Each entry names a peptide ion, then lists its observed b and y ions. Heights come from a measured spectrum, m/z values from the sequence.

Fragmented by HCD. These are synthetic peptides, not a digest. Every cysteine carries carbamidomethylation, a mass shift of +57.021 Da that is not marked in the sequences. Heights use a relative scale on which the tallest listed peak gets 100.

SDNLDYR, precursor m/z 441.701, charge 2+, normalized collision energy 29
175.119	28	y1
203.066	41	b2
317.109	17	b3
338.182	100	y2
453.209	75	y3
566.293	47	y4
680.336	88	y5
795.363	15	y6

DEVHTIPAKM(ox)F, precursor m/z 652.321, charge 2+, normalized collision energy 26
166.086	3	y1
245.077	13	b2
313.122	49	y2
344.145	3	b3
441.217	13	y3
480.752	39	y8(2+)
496.264	4	b9(2+)
512.254	4	y4
530.286	17	y9(2+)
569.782	20	b10(2+)
582.252	32	b5
594.808	7	y10(2+)
609.307	100	y5
695.336	64	b6
722.391	16	y6
792.389	2	b7
823.438	20	y7
863.426	13	b8
960.497	11	y8
991.521	47	b9
1059.566	2	y9

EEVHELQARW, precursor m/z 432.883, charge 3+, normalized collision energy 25
205.097	3	y1
216.621	2	y3(2+)
259.092	2	b2
280.651	2	y4(2+)
361.198	11	y2
432.235	100	y3
470.243	34	y7(2+)
495.220	1	b4
519.778	27	y8(2+)
546.775	1	b9(2+)
560.294	58	y4
584.299	6	y9(2+)
624.262	3	b5
673.378	7	y5
802.421	9	y6

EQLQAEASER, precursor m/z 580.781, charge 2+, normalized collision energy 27
175.119	5	y1
258.108	35	b2
296.140	1	y5(2+)
304.162	5	y2
371.193	8	b3
391.194	17	y3
395.688	6	y7(2+)
452.230	14	y8(2+)
462.231	33	y4
499.251	2	b4
516.259	1	y9(2+)
570.288	2	b5
591.273	48	y5
662.310	100	y6
699.331	1	b6
790.369	65	y7
903.453	65	y8

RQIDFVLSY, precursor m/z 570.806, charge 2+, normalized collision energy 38
182.081	85	y1
269.113	62	y2
285.167	2	b2
382.197	1	y3
398.251	3	b3
513.278	74	b4
660.346	88	b5
759.415	100	b6
872.499	34	b7
959.531	8	b8